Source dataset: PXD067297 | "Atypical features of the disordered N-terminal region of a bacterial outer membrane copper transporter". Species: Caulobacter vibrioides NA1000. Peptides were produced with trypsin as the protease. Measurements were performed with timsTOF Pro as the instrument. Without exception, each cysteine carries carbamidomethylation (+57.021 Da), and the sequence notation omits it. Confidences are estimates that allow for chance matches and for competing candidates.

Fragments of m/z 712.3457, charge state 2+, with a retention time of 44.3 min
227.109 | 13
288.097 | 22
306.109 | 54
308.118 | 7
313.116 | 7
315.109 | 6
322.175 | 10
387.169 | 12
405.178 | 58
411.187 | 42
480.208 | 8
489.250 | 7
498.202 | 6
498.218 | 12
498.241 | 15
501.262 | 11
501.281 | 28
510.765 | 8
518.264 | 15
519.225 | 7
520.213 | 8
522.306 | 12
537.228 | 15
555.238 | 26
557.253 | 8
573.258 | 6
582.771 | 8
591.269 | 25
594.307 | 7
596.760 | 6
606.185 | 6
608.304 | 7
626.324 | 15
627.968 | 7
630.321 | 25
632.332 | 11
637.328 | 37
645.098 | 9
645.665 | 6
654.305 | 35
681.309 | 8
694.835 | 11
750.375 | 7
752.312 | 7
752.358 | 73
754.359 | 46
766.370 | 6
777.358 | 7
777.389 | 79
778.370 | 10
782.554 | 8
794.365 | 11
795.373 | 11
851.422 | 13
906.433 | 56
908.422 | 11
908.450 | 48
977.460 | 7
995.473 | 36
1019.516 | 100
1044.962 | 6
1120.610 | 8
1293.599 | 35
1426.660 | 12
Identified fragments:
* 288.10 = b2-H2O
* 306.11 = b2
* 387.17 = b3-H2O
* 405.18 = b3
* 501.26 = y9-H2O++
* 501.28 = y5
* 518.26 = b4
* 630.32 = y6
* 777.39 = y7
* 794.37 = b6
* 795.37 = b6 iso1
* 906.43 = y8
* 1019.52 = y9
Top candidate: DW[+3.9949]VLEFEPASAR - 0.90
Modified residues: oxidation to kynurenine on W2; Chemical formula: C64H94N16O21; Theoretical neutral mass: 1422.6779 Da; Precursor mass error: -0.8 ppm; Share of listed intensity explained: 39%; Organism: Caulobacter vibrioides; Neutral mass: 1422.677 Da